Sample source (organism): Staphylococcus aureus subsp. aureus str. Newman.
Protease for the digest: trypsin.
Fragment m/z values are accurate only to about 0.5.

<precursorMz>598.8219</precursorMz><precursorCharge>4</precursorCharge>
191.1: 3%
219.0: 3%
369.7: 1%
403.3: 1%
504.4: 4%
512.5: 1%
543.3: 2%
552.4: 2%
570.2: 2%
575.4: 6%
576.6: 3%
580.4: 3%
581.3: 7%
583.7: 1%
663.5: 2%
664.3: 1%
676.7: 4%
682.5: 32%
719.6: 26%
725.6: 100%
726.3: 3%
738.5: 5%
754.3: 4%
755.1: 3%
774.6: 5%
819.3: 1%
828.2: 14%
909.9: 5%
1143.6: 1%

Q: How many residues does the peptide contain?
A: Number of residues: 20.

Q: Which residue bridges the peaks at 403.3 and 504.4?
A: The spacing comes out at 101.1. That corresponds to threonine (T), residue mass 101.0.

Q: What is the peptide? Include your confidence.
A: AFEGFK(+8.01)VEQVK(+8.01)DLFYATFTK(+8.01)
Assignment confidence: 99%

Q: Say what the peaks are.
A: 725.6: y_18^3 | 682.5: y_17^3 | 719.6: y_18-H2O^3 | 828.2: b_14^2 | 575.4: y_5 | 738.5: y_6 | 774.6: y_19^3 | 909.9: b_15^2 | 504.4: y_4 | 576.6: y_5 iso1 | 219.0: b_2 | 191.1: a_2 | 663.5: y_16^3 | 552.4: b_5 | 403.3: y_3